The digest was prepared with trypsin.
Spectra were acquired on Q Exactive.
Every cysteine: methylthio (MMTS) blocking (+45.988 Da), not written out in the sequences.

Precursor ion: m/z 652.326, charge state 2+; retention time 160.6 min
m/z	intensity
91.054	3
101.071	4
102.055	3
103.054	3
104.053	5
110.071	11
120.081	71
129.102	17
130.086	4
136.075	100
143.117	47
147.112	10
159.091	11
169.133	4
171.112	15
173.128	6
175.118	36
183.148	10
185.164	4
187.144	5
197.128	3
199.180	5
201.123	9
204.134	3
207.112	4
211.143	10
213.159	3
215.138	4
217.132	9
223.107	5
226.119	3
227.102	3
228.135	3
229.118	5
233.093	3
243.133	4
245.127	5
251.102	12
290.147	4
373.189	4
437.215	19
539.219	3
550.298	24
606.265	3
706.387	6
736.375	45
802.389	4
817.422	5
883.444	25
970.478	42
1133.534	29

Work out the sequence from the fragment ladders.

For the precursor at m/z 652.326 in charge state 2+, the neutral mass is 1302.637 Da.

y series, reading in from the C-terminus, initial value water plus a proton (19.018):
y1 175.118: +156.100 = R
y2 290.147: +115.029 = D
y3 437.215: +147.068 = F
y4 550.298: +113.083 = L/I
y5 736.375: +186.077 = W
y6 883.444: +147.069 = F
y7 970.478: +87.034 = S
y8 1133.534: +163.056 = Y
From the last y ion up to MH+: 170.11 = a gap that may be A + V, or G + L/I (this step gives no order)

The steps fix [170.11 Da]YSFWLFDR, where a mass stands for residues that they leave open. Leu and Ile weigh the same, so both are written L.

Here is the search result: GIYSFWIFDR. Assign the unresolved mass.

- GI: calculated 170.106, observed 170.11
Calculated mass 1302.640 Da; observed 1302.637 Da.

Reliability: 99%
Fragment assignments: 175.118 -> y1; 290.147 -> y2; 437.215 -> y3; 550.298 -> y4; 736.375 -> y5; 883.444 -> y6; 970.478 -> y7; 1133.534 -> y8; 171.112 -> b2; 143.117 -> a2; 223.107 -> internal YS-28; 233.093 -> internal YS-18; 251.102 -> internal YS; 120.081 -> imm(F); 136.075 -> imm(Y); 159.091 -> imm(W)